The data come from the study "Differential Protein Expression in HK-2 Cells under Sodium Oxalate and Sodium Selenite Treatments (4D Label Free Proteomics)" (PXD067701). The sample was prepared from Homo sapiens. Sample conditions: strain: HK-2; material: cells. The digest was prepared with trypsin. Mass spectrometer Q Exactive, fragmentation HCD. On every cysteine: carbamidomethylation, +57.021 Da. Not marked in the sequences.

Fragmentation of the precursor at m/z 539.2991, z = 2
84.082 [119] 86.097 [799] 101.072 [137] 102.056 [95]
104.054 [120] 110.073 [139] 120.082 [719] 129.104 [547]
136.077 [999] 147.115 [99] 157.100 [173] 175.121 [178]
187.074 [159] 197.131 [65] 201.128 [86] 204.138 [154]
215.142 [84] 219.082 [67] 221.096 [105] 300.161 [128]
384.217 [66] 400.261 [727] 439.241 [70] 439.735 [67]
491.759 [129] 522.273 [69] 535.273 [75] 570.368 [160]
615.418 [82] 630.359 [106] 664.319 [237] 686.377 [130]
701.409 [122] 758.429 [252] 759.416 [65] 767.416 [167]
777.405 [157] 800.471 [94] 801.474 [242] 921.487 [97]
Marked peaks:
136.08	Imm-Y
86.10	Imm-L/I
400.26	y4
129.10	a2
758.43	y8
157.10	b2
570.37	y6
204.14	y2
701.41	y7
104.05	Imm-M
84.08	Imm-K-NH3
221.10	internal YG
147.12	y1
921.49	y9
197.13	internal PV
Sequence: GVYGMGIPVGK [0.99]
Mods: none; Monoisotopic mass: 1076.5689 Da; Share of listed intensity explained: 56%; Bonds covered: 7 of 10; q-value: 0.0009; Source protein: NAD-dependent malic enzyme, mitochondrial (ME2, P23368); Location: 173-183; Organism: Homo sapiens; Measured neutral mass: 1076.584 Da